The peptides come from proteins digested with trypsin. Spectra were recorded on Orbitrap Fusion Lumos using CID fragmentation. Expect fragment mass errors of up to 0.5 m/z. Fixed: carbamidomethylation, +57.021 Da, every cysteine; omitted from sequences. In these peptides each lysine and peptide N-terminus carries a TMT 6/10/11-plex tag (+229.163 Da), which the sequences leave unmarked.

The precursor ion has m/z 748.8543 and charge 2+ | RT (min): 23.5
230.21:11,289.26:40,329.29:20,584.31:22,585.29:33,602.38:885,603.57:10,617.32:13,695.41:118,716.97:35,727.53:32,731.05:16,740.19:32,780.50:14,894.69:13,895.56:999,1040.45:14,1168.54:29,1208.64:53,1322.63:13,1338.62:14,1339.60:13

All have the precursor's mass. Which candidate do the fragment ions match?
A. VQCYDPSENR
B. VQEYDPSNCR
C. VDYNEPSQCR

VQCYDPSENR, labeled A.

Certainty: 99%
Fragment assignments:
y2 289.26
b1 329.29
y5-H2O 584.31
y5-NH3 585.29
y5 602.38
y5 isotope 603.57
prec-H2O 2+ 740.19
b4 780.50
b5 895.56
y8 1040.45
y9 1168.54
b8 1208.64
b9 1322.63